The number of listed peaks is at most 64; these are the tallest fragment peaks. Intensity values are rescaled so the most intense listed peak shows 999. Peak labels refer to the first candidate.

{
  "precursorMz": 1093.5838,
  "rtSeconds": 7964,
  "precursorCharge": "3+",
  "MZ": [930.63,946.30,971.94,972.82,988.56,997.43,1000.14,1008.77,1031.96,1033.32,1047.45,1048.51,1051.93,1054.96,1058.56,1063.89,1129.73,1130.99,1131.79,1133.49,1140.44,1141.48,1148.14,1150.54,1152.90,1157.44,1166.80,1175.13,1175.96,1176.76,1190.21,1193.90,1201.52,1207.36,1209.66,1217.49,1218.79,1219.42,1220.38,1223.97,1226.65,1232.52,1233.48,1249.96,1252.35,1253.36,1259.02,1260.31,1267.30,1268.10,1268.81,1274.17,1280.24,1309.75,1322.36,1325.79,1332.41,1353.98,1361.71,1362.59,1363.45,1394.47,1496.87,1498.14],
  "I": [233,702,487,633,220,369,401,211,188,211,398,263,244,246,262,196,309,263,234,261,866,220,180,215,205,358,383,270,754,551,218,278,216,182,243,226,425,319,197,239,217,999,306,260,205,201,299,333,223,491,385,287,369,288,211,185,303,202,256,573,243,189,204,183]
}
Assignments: 930.63 y10, 1496.87 y16, 946.30 y20^2, 1047.45 y22^2, 1140.44 y24^2, 1175.96 y25^2, 1232.52 y26^2, 1129.73 b12, 1175.13 b25^2, 1267.30 b27^2, 1268.10 y27^2 or y13
Possible peptides:
  SLADAVSTALAEGTTPLALGGDHSIAIGSLVGSAR (prob. 0.90)
Calculated mass: 3277.7154 Da
Precursor error: +4.3 ppm
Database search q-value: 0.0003
Species: Haloferax volcanii
Neutral mass: 3277.730 Da

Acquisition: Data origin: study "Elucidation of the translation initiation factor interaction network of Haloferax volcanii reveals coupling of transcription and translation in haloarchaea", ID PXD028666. Sample source (organism): Haloferax volcanii. Sample details: material: cytoplasmic extract, nickel affinity eluate; extract: His6-tag co-affinity isolation, tryptic digest. Digestion of the proteins employed trypsin. Acquisition: CID on LTQ Orbitrap Velos. The fragment scans are low resolution (about ±0.5 m/z).